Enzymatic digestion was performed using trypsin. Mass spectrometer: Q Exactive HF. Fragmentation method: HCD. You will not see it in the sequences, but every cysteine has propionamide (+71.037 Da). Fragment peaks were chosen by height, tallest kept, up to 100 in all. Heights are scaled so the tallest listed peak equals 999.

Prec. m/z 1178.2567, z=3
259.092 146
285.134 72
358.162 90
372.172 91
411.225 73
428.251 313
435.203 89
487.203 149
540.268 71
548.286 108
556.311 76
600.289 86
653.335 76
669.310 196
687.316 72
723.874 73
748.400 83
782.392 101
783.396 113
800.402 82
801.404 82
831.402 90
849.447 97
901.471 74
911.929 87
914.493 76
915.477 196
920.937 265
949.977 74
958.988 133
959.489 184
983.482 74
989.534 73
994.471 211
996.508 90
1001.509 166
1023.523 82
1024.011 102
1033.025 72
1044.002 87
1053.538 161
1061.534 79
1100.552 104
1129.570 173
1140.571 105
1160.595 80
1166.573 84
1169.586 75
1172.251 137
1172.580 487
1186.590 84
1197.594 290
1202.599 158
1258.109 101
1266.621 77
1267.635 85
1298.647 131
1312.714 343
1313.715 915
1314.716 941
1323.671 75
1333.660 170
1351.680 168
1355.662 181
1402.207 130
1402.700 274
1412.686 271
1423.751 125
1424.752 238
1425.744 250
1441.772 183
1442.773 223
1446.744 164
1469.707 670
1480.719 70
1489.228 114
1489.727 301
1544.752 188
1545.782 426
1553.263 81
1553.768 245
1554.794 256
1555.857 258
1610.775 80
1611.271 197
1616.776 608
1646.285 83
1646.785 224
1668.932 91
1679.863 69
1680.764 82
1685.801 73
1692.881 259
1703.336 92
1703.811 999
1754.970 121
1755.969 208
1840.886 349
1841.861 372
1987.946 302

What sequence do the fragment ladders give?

The uncharged mass of the precursor at m/z 1178.2567 (3+) is 3531.748 Da.

y ladder (C-terminus first), start = water + proton (19.018):
y(n) 435.203: +416.185 = a gap, not read here
y(n) 548.286: +113.083 = L/I
y(n) 748.400: +200.114 = a gap, perhaps L/I + S, or T + V
y(n) 849.447: +101.047 = T
y(n) 996.508: +147.061 = F
y(n) 1053.538: +57.030 = G
y(n) 1140.571: +87.033 = S
y(n) 1197.594: +57.023 = G
y(n) 1298.647: +101.053 = T
y(n) 1355.662: +57.015 = G
y(n) 1412.686: +57.024 = G
y(n) 1469.707: +57.021 = G
y(n) 1616.776: +147.069 = F
y(n) 1703.811: +87.035 = S
y(n) 1840.886: +137.075 = H
y(n) 1987.946: +147.060 = F
The whole peptide (MH+) lies 1544.81 above the last y ion, matching a gap, not read here

Starting from a proton (1.007), the b series reads from the N-terminus:
b(n) 428.251: +427.244 = a gap, not read here
b(n) 556.311: +128.060 = Q
b(n) 831.402: +275.091 = a gap, perhaps C(+71.04) + T, or M(+15.99) + Q
b(n) 1001.509: +170.107 = a gap, perhaps A + V, or G + L/I
b(n) 1129.570: +128.061 = Q
b(n) 1186.590: +57.020 = G
b(n) 1333.660: +147.070 = F
b(n) 1446.744: +113.084 = L/I
b(n) 1692.881: +246.137 = a gap, perhaps F + V

Given the precursor mass, the b ion at 1446.744 and the y ion at 1987.946 break bonds that are 99.07 apart: V

These steps get as far as <gap 427.244>Q<gap 275.091><gap 170.107>QGFLVFHSFGGGTGSGFT<gap 200.114>L<gap 416.185>, leaving the gaps open. Any L could be I.

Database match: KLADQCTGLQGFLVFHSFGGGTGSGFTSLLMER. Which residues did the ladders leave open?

427.244: KLAD, 427.243 by calculation
275.091: C(pam)T, 275.094 by calculation
170.107: GL, 170.106 by calculation
200.114: SL, 200.116 by calculation
416.185: MER, 416.184 by calculation
Its calculated mass is 3531.728 Da, and the precursor gives 3531.748.

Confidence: 99%
Ion assignments:
435.20 → y3
548.29 → y4
748.40 → y6
849.45 → y7
996.51 → y8
1053.54 → y9
1140.57 → y10
1197.59 → y11
1298.65 → y12
1355.66 → y13
1412.69 → y14
1469.71 → y15
1616.78 → y16
1703.81 → y17
1840.89 → y18
920.94 → y18(2+)
1987.95 → y19
994.47 → y19(2+)
1044.00 → y20(2+)
1100.55 → y21(2+)
1202.60 → y23(2+)
1266.62 → y24(2+)
1351.68 → y26(2+)
1402.21 → y27(2+)
1489.23 → y28(2+)
1553.26 → y29(2+)
1610.78 → y30(2+)
1646.29 → y31(2+)
428.25 → b4
556.31 → b5
831.40 → b7
1001.51 → b9
1129.57 → b10
1186.59 → b11
1333.66 → b12
1446.74 → b13
723.87 → b13(2+)
1692.88 → b15
915.48 → b16(2+)
958.99 → b17(2+)
1685.80 → y17-18
911.93 → y18-18(2+)
1258.11 → y24-17(2+)
1480.72 → y28-17(2+)
1544.75 → y29-17(2+)
411.23 → b4-17
949.98 → b17-18(2+)
1023.52 → b18-18(2+)
1024.01 → b18-17(2+)
1172.25 → prec-18(3+)
1172.58 → prec-17(3+)
285.13 → int FH
959.49 → b17(2+) 13C
1402.70 → y27(2+) 13C
1489.73 → y28(2+) 13C
1553.77 → y29(2+) 13C
1611.27 → y30(2+) 13C
1646.79 → y31(2+) 13C